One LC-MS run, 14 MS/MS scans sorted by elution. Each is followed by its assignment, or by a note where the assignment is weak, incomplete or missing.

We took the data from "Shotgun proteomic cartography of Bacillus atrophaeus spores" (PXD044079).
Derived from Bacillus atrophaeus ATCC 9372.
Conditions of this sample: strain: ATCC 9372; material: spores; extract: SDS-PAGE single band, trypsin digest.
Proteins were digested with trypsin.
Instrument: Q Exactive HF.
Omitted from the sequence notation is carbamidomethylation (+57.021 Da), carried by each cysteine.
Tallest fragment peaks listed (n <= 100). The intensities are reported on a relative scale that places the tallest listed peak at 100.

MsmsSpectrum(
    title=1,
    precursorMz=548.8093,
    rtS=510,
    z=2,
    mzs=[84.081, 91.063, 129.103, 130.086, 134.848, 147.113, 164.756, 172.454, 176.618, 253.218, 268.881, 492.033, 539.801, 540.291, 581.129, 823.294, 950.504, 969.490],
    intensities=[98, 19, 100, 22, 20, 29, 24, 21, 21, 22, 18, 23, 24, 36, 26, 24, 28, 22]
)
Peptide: unknown

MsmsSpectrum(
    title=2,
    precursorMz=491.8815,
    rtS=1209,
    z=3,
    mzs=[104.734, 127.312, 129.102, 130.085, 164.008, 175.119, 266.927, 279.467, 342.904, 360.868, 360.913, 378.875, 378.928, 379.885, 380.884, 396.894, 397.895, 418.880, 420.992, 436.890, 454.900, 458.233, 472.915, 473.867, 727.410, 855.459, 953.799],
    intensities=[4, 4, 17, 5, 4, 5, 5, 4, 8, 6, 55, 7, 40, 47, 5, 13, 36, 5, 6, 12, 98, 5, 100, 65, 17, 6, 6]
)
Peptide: unidentified

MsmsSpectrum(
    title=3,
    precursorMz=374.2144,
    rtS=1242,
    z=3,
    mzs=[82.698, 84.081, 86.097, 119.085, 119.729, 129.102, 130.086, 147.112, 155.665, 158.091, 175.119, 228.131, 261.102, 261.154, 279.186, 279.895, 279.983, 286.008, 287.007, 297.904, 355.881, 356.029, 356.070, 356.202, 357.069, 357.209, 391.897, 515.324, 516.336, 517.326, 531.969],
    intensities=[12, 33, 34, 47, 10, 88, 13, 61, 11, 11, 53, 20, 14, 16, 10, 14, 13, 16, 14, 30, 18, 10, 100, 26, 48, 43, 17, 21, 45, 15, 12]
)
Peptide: none found

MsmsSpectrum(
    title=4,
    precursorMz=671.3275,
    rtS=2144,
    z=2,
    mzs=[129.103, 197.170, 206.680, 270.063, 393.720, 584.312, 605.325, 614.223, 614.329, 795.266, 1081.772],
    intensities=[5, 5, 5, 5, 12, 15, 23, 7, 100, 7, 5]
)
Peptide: no peptide assigned

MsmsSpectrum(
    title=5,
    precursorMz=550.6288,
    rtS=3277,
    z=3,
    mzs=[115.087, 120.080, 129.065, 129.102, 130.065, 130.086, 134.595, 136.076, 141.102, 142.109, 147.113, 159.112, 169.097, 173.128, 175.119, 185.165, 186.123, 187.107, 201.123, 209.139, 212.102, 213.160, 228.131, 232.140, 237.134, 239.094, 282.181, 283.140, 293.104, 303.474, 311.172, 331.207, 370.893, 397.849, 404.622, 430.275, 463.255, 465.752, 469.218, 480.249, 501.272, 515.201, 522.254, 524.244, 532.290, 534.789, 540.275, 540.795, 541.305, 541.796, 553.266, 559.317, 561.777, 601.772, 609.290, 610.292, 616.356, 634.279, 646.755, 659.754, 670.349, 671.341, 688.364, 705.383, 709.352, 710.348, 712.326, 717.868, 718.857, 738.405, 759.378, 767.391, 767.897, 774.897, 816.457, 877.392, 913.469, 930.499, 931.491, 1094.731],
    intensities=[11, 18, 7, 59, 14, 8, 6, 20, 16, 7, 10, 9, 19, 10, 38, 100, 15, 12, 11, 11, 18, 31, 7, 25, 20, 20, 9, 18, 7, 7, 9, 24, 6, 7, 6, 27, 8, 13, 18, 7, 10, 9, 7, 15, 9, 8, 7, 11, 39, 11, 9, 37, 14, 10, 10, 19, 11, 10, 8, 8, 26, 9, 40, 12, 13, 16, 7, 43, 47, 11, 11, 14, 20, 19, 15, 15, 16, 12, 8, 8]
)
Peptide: unknown

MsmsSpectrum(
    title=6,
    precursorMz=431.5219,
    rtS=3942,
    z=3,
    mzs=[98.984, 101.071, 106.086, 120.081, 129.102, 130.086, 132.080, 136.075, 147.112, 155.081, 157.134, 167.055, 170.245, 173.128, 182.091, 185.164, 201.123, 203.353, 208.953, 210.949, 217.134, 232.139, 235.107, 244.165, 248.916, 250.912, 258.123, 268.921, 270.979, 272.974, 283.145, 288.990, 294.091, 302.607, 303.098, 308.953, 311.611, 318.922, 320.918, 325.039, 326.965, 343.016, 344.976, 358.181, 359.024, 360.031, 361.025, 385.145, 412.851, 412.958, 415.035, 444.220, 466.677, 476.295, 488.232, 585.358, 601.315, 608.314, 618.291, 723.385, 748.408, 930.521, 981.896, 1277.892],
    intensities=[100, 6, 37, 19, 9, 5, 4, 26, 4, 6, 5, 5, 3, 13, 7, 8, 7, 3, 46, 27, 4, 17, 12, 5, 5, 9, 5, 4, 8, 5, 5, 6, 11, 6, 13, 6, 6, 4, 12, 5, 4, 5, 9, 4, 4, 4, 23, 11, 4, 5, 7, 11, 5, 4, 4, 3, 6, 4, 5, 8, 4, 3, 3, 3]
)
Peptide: unassigned

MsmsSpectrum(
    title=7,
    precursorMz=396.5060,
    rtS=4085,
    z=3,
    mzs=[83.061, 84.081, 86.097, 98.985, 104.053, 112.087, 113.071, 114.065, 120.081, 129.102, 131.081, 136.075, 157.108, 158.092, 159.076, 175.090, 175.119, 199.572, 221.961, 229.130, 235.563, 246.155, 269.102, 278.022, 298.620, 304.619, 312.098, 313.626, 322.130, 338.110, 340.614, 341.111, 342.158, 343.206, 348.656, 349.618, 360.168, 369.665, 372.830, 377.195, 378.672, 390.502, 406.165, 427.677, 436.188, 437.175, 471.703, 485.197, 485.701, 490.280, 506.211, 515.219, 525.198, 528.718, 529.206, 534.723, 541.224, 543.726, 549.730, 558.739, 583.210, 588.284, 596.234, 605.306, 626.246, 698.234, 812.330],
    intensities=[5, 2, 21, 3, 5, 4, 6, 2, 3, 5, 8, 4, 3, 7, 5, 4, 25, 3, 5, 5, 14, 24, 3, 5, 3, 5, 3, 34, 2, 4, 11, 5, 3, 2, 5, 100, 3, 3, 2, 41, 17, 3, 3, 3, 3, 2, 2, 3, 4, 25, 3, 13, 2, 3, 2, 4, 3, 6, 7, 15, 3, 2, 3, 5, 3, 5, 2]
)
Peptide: no confident match

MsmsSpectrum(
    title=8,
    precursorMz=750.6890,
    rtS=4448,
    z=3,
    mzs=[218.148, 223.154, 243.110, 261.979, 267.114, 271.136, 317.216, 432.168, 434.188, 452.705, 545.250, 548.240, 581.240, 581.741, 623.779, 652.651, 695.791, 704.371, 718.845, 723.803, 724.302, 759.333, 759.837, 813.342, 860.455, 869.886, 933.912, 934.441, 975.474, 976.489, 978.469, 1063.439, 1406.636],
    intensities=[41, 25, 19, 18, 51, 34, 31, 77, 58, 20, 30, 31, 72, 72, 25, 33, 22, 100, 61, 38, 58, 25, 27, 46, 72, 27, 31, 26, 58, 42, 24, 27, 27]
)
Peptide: no confident match

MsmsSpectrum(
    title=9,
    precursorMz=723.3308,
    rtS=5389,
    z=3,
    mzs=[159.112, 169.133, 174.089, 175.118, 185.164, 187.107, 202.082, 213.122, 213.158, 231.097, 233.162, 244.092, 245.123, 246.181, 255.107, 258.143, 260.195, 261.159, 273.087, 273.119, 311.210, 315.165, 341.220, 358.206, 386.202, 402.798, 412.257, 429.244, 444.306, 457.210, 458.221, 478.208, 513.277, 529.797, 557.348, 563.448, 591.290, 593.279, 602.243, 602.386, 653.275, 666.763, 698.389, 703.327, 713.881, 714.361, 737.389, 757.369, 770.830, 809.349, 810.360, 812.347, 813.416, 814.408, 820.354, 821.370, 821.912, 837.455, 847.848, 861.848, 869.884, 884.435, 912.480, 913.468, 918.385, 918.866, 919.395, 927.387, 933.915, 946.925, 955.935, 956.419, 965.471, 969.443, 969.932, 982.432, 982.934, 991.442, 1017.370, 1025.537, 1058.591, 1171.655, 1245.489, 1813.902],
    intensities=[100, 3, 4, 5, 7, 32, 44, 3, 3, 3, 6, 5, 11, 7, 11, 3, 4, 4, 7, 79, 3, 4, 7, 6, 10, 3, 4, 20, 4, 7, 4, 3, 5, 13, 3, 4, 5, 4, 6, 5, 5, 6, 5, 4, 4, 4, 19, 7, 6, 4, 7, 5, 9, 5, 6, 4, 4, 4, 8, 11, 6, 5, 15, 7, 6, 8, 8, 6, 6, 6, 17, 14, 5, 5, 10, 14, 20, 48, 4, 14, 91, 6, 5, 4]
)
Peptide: no peptide assigned

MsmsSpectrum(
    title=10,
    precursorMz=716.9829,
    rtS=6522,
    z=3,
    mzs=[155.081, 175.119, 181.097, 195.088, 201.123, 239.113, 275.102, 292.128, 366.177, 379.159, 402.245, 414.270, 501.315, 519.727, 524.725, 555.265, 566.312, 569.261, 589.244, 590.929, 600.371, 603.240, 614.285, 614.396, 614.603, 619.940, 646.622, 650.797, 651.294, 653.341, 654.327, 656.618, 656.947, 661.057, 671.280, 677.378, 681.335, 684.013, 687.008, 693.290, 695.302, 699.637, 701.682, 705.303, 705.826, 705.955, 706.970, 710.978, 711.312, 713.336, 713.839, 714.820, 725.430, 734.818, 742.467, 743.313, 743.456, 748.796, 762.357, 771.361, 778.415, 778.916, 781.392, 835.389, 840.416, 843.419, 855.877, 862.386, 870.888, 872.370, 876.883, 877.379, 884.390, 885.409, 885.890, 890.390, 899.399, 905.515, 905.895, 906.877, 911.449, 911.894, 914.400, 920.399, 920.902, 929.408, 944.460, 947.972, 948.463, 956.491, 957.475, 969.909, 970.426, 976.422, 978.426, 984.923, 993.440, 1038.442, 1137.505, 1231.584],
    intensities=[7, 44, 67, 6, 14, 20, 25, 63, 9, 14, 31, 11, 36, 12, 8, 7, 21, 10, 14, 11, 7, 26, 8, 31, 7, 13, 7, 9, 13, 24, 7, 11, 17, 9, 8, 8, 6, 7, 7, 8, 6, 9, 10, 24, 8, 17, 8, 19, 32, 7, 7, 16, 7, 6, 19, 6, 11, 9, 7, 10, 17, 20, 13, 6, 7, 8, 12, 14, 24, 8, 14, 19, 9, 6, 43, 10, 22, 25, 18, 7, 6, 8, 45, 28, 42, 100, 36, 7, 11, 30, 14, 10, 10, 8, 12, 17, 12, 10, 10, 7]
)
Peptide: not identified

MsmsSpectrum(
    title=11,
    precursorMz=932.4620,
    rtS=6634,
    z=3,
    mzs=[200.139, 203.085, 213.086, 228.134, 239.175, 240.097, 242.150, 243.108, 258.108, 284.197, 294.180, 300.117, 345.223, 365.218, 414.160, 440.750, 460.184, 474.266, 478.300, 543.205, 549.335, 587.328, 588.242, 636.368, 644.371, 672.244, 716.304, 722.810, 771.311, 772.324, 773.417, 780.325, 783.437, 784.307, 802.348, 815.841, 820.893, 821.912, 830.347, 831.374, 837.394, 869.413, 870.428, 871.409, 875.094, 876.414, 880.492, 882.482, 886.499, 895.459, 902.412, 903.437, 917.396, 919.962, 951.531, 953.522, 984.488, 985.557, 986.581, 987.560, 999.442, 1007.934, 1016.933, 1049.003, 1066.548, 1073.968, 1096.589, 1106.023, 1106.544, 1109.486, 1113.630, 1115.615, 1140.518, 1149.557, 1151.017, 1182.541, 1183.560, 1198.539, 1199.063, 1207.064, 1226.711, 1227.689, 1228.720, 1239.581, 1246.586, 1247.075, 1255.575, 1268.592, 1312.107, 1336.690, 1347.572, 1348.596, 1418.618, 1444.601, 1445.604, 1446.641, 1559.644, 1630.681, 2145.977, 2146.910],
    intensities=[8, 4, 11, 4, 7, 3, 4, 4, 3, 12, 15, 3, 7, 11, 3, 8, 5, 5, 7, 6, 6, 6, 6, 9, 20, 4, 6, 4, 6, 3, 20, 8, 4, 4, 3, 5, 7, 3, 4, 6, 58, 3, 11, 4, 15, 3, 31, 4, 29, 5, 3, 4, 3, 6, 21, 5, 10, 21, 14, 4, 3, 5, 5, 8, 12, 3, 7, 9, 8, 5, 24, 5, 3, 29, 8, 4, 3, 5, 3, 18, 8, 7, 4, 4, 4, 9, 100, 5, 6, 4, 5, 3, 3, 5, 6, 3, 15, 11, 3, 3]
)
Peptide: unknown
Part of the spectrum fits: GILPDSNEEVVRESSDDAPFSALAFK [z=3] - 284.197 b3 | 294.180 y2 | 365.218 y3 | 478.300 y4 | 636.368 y6 | 783.437 y7 | 880.492 y8 | 951.531 y9

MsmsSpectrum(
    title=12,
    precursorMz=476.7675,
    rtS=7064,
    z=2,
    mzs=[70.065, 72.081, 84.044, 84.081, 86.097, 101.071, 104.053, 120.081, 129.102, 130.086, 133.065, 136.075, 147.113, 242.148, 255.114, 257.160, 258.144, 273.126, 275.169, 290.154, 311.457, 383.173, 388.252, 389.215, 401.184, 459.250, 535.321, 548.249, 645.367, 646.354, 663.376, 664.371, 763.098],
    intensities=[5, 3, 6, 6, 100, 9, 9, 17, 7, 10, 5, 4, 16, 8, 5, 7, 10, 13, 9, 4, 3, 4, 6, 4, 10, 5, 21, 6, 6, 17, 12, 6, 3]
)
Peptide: unassigned

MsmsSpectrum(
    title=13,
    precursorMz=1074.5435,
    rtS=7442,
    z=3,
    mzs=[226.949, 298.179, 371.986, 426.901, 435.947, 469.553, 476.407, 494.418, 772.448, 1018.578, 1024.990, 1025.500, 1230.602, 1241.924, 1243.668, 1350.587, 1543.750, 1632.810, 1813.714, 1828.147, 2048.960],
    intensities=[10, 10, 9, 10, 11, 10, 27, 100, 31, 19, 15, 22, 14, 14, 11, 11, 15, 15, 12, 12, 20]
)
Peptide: unknown

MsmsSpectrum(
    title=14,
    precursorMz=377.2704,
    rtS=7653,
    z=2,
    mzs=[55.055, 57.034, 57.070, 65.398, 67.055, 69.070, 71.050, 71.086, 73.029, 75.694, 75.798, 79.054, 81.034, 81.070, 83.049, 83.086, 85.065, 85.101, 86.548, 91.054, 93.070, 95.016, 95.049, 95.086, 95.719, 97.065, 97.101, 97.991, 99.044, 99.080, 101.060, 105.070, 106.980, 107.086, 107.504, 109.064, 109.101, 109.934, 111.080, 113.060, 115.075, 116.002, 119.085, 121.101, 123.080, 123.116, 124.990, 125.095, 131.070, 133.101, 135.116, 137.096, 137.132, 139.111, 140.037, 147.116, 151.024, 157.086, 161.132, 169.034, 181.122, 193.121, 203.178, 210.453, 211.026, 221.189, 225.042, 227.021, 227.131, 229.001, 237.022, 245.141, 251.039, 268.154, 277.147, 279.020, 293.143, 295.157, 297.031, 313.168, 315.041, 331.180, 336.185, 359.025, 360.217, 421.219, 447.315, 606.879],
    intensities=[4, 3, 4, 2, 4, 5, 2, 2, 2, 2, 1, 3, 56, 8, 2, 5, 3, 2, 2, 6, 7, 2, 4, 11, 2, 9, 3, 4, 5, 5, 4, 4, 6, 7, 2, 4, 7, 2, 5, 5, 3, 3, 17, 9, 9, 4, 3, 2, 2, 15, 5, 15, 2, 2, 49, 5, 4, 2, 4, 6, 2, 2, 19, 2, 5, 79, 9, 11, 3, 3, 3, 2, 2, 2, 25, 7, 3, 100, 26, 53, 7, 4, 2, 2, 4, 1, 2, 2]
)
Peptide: no reliable match